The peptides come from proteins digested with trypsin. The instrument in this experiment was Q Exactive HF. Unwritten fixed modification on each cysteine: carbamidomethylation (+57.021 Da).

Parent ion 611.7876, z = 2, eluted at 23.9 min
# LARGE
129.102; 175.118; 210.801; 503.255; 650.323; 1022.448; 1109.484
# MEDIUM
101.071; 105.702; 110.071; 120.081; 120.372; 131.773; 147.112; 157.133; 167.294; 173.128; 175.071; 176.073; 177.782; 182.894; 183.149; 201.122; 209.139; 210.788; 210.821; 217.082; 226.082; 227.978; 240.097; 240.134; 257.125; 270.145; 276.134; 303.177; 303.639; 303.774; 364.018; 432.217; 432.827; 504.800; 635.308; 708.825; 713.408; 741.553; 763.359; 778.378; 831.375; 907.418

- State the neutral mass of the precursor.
  1221.561 Da, from (m/z − 1.00728) × 2.

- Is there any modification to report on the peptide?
  No.

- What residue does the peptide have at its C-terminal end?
  Arginine, R.

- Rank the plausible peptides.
    ISDEQFAEQR 99%

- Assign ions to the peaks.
  101.071	Imm-Q
120.081	Imm-F
173.128	a2
175.118	y1
201.122	b2
276.134	int QF
303.177	y2
432.217	y3
503.255	y4
650.323	y5
778.378	y6
907.418	y7
1022.448	y8
1109.484	y9

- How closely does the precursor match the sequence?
  Error in ppm: -1.6 (calculated m/z 611.7886).

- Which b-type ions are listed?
  b2.

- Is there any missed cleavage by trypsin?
  Missed cleavages: none.